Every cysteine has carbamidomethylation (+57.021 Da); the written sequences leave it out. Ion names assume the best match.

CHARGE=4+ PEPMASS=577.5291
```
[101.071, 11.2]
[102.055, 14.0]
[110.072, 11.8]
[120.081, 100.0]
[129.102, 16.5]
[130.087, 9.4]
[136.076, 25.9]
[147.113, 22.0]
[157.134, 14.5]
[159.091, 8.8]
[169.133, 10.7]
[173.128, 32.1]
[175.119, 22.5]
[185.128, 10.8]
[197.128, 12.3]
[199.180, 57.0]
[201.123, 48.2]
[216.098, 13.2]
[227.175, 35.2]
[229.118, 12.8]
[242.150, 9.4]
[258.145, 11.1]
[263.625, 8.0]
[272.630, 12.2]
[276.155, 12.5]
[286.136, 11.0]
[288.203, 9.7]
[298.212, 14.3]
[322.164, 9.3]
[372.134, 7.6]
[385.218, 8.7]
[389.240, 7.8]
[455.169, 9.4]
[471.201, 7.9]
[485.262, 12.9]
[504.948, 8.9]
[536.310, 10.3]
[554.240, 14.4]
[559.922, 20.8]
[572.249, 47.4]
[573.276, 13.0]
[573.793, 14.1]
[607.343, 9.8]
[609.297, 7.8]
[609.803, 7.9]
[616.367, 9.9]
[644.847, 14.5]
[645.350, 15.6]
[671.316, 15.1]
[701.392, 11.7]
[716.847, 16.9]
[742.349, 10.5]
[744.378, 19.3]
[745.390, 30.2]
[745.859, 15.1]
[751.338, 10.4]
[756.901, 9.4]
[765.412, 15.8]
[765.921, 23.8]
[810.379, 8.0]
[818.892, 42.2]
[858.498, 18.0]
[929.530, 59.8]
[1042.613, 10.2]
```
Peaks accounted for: 101.071: Imm-Q, 102.055: Imm-E, 110.072: Imm-H, 120.081: Imm-F, 129.102: y1-H2O+, 130.087: y1-NH3+, 147.113: y1+, 169.133: a2+, 197.128: b2+, 258.145: y2-H2O+, 276.155: y2+, 372.134: int(PCN), 389.240: y3+, 471.201: b4+, 536.310: y4+, 554.240: b5-H2O+, 572.249: b5+, 573.276: precursor-NH3++++, 607.343: y5+, 609.297: y10++, 609.803: y10++ iso1, 671.316: b6+, 716.847: y12++, 810.379: y14-NH3++, 818.892: y14++
Candidate sequences:
1. VPCNTVFGSQHQMDVAFLEK (0.99)
Matched intensity: 39% | Protein match: Pyridoxal-dependent decarboxylase domain-containing protein 1 (PDXDC1, Q6P996) | Precursor neutral mass: 2306.087 Da

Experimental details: Taxonomy: Homo sapiens. Sample details: material: colorectal tissue, microdissected cells (FFPE); clinical group: adenoma. The digesting enzyme was trypsin. Spectra were acquired by HCD fragmentation.